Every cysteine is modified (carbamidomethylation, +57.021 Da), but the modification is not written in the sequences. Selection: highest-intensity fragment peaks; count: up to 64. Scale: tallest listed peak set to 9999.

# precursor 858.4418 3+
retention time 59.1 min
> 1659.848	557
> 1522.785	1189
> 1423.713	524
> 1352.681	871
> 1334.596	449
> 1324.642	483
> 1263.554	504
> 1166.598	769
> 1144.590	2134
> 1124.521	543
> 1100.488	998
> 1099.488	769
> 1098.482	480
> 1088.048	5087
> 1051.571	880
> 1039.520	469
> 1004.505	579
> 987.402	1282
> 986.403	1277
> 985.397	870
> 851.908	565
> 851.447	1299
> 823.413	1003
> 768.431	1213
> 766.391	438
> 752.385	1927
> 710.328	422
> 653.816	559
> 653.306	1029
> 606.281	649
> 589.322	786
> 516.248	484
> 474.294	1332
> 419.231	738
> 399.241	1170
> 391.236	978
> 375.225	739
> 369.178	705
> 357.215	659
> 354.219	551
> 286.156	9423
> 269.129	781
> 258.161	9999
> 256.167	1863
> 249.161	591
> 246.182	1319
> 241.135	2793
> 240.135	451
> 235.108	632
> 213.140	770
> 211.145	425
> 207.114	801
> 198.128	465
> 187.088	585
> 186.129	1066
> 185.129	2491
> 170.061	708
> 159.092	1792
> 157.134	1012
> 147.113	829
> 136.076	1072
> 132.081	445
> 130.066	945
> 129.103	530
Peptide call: WVLPAAEFHGLWDSLVYDVEVK, 0.99
Precursor error: +1.3 ppm; Backbone bonds with an ion: 15 of 21; Source protein: Pachytene checkpoint protein 2 homolog (TRIP13, Q15645); Protein positions: 125-146; Precursor neutral mass: 2572.304 Da
Ions assigned: 147.113: y1 | 246.182: y2 | 375.225: y3 | 474.294: y4 | 589.322: y5 | 752.385: y6 | 851.447: y7 | 1051.571: y9 | 1166.598: y10 | 1352.681: y11 | 1522.785: y13 | 1659.848: y14 | 1039.520: y18^2 | 1088.048: y19^2 | 1144.590: y20^2 | 286.156: b2 | 399.241: b3 | 129.103: y1-H2O | 357.215: y3-H2O | 258.161: a2 | 211.145: int LP | 240.135: int PAA | 369.178: int PAAE | 516.248: int PAAEF | 653.306: int PAAEFH | 136.076: immonium Y | 159.092: immonium W

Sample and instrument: Origin (species): Homo sapiens. Note that fragmentation was by HCD.